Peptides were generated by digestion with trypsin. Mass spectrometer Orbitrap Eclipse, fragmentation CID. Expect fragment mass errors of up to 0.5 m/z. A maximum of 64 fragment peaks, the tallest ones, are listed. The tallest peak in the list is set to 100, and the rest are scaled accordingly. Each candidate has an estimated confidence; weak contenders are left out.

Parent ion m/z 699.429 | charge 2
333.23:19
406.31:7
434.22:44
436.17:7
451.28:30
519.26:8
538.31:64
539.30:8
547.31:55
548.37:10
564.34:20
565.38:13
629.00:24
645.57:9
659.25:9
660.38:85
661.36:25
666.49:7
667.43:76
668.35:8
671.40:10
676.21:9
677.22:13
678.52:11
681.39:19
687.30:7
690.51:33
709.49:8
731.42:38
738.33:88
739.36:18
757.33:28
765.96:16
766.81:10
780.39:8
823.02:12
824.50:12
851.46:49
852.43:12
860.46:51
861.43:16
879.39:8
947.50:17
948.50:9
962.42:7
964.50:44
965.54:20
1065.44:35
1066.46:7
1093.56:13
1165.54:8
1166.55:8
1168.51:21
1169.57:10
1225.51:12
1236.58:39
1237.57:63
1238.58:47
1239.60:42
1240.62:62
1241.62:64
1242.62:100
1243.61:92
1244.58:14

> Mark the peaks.
y1 +K[+304.2071] (451.28), y2 +S (538.31), y3 +E (667.43), y4 +A (738.33), y5 +I (851.46), y6 +L (964.50), b1 +[+304.2071]-E (434.22), b2 +L (547.31), b3 +I (660.38), b4 +A (731.42), b5 +E (860.46), b6 +S (947.50), a1 (406.31), a2 (519.26), prec-H2O^2 (690.51), y2 M+1 (539.30), b2 M+1 (548.37), b3 M+1 (661.36), y3 M+1 (668.35), y4 M+1 (739.36), y5 M+1 (852.43), b5 M+1 (861.43), b6 M+1 (948.50), y6 M+1 (965.54)

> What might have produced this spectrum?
{"[+304.2071]-ELIAESK[+304.2071]": "99%"}

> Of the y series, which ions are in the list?
y1, y2, y3, y4, y5 and y6.

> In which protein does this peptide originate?
G-patch domain and KOW motifs-containing protein (GPKOW, Q92917), residues 107 to 113.